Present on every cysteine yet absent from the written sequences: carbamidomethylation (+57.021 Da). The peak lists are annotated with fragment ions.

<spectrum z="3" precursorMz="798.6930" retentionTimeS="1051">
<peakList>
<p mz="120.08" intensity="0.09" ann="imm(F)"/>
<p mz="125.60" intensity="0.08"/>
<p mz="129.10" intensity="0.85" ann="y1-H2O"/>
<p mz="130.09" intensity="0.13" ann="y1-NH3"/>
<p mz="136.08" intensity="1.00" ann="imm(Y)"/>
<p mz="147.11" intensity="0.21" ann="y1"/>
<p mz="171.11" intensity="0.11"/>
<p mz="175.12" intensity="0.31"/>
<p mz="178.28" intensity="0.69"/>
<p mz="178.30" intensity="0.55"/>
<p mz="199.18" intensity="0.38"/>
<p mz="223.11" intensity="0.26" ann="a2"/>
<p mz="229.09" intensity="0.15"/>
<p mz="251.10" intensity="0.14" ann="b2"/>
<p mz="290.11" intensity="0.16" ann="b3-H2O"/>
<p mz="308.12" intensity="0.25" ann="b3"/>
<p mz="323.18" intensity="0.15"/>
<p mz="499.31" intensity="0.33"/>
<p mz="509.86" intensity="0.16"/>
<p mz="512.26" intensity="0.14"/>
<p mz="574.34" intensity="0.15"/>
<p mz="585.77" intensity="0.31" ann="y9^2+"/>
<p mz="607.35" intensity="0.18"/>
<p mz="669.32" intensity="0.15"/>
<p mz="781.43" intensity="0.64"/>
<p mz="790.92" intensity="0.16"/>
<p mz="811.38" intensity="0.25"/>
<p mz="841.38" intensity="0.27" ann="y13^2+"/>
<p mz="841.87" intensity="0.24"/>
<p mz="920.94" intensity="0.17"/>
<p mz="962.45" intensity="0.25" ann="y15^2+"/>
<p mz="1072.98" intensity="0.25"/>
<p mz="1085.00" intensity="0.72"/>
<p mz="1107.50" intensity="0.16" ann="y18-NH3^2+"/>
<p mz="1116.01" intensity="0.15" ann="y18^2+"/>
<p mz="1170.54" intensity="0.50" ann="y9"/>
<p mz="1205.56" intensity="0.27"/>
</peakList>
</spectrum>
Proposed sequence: YSGYLEHMDKPFDSNCFRK 90%
PTMs: only the fixed ones
Calculated mass: 2393.0569 Da
Share of listed intensity explained: 43%
Cleavages seen: 7 of 18
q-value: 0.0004
Species: Mus musculus
Measured neutral mass: 2393.057 Da
Order not shown by the fragments: L5-E6, H7-K10, P11-R18

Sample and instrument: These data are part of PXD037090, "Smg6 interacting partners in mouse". The biological material was derived from Mus musculus. Sample details: material: chromatoid body from testis; genotype: control (Smg6 floxed, Ngn3-Cre negative); extract: DDX4 immunoprecipitation (chromatoid body isolation). The proteins underwent trypsin digestion. The fragmentation method was HCD, and the measurements were made on LTQ Orbitrap Elite.